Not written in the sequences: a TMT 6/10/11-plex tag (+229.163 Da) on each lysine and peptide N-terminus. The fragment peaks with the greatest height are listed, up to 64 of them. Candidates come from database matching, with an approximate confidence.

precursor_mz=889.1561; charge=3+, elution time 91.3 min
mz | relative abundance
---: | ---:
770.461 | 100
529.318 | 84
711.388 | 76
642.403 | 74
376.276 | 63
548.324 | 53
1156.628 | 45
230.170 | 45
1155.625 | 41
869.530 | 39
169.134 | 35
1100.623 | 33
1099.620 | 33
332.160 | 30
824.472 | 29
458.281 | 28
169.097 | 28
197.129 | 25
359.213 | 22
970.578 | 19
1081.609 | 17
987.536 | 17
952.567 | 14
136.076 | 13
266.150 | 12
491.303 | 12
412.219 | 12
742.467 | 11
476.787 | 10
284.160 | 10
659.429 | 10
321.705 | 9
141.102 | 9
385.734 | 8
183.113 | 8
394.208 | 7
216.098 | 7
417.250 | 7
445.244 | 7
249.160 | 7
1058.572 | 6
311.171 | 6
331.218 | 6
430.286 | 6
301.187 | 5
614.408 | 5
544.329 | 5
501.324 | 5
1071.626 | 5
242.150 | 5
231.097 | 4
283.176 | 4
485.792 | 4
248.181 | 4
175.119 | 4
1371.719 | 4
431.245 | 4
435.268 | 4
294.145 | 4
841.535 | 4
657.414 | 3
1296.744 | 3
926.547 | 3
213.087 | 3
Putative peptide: EVALQVTEPVSQPAYIYGDK [99%]
Molecular formula: C116[13C]8H195N25[15N]2O37; Mass error: +1.8 ppm; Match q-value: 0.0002; Protein match: Papilin (Ppn, Q868Z9); Position in protein: 2605-2624; Precursor neutral mass: 2664.446 Da; Stretches of unproven order: P9-Q12
Annotated peaks: 136.076: Imm-Y, 141.102: int PA-CO, 169.097: int PA, 169.134: int PV-CO, 197.129: int PV, 213.087: int TE-H2O, 216.098: int SQ, 230.170: tag ion, 231.097: int TE, 242.150: int LQ, 266.150: y(3)-NH3++, 284.160: int PVS, 331.218: a(1)+, 332.160: int PAY, 359.213: b(1)+, 376.276: y(1)+, 412.219: int PVSQ, 430.286: a(2)+, 445.244: int PAYI, 458.281: b(2)+, 491.303: y(2)+, 501.324: a(3)+, 529.318: b(3)+, 548.324: y(3)+, 614.408: a(4)+, 642.403: b(4)+, 711.388: y(4)+, 742.467: a(5)+, 770.461: b(5)+, 824.472: y(5)+, 841.535: a(6)+, 869.530: b(6)+, 952.567: b(7)-H2O+, 970.578: b(7)+, 987.536: y(6)+, 1058.572: y(7)+, 1071.626: a(8)+, 1081.609: b(8)-H2O+, 1099.620: b(8)+, 1100.623: b(8)+ M+1, 1155.625: y(8)+, 1156.628: y(8)+ M+1

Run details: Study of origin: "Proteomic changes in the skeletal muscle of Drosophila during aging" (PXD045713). Taxon: Drosophila melanogaster. The sample: run type: fraction series; strain: w1118; material: thorax (skeletal muscle), male; mixed conditions: age 1 week and 8 weeks; fraction: 14. Digest: trypsin. The measurements used Orbitrap Fusion as the mass spectrometer and HCD for fragmentation.